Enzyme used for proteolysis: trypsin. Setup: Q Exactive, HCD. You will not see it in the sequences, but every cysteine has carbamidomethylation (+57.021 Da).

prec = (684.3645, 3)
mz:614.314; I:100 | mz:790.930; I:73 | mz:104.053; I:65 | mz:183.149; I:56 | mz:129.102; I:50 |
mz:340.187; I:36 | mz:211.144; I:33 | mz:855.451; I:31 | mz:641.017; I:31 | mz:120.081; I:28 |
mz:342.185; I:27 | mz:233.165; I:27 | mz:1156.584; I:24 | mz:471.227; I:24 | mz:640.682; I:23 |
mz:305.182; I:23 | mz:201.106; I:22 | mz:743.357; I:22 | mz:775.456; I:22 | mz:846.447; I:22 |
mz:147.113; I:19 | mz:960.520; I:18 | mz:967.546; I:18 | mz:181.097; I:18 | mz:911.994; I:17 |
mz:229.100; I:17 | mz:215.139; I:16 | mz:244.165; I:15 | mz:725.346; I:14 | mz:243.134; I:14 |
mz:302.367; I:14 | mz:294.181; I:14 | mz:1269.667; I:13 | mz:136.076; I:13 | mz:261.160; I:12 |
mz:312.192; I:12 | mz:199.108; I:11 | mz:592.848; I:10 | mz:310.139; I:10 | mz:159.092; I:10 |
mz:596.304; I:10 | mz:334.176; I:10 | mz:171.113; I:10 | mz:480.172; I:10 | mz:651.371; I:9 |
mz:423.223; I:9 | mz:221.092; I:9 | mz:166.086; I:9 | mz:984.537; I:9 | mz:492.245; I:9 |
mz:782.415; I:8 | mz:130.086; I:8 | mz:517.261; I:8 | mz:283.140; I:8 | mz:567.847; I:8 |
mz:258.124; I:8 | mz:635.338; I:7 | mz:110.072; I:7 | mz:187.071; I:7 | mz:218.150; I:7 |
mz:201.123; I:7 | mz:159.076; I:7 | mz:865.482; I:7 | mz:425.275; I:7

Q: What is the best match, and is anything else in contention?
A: MPIEPTIIGDKIEPPDSAK
Probability: 99%

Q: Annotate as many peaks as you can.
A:
immonium M: 104.053
y1-H2O: 129.102
y1-NH3: 130.086
y1: 147.113
internal SA: 159.076
internal IG: 171.113
internal PT-H2O: 181.097
internal PI-CO: 183.149
internal PT: 199.108
a2: 201.106
y2-NH3: 201.123
internal PI: 211.144
internal TI: 215.139
y2: 218.150
b2: 229.100
internal IE: 243.134
internal PTI-H2O: 294.181
y3: 305.182
internal PPD: 310.139
internal PTI: 312.192
internal PIE: 340.187
b3: 342.185
internal PTII: 425.275
b4: 471.227
y5: 517.261
y6-H2O: 596.304
y6: 614.314
y12++: 635.338
y18+++: 640.682
y18+++ M+1: 641.017
internal PIEPTI: 651.371
y7-H2O: 725.346
y7: 743.357
b7: 782.415
y15++: 790.930
y16-H2O++: 846.447
y16++: 855.451
y17++: 911.994
y18++: 960.520
y9: 984.537
y11: 1156.584
y12: 1269.667